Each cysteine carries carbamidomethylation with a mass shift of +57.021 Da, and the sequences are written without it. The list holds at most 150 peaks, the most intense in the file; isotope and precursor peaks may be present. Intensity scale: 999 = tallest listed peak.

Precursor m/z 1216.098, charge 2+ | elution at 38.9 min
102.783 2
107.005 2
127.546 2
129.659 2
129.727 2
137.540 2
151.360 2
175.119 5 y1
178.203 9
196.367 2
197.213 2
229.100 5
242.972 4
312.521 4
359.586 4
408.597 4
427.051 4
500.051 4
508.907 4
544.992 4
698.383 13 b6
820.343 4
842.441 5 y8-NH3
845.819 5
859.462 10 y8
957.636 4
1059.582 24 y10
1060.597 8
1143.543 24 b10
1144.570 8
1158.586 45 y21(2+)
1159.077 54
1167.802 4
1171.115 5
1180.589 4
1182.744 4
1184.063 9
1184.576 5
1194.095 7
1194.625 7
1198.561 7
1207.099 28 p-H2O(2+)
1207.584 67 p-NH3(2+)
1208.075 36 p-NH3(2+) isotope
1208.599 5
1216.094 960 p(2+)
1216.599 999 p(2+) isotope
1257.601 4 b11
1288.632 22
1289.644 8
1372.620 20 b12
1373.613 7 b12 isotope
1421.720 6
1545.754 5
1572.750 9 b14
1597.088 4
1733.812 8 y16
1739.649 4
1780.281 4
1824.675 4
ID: DRLLAEGICDNDTVPSVSSINR
Conf.: 90%
Modifications: only the fixed ones
Chemical formula: C99H167N31O38S
Cleavages seen: 7 of 21
Residues the ladder does not order: R2-E6, G7-D10, T13-V14, P15-N21

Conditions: Sample details: run type: standard. Fragment ions were generated by HCD. Origin: chemical peptide synthesis.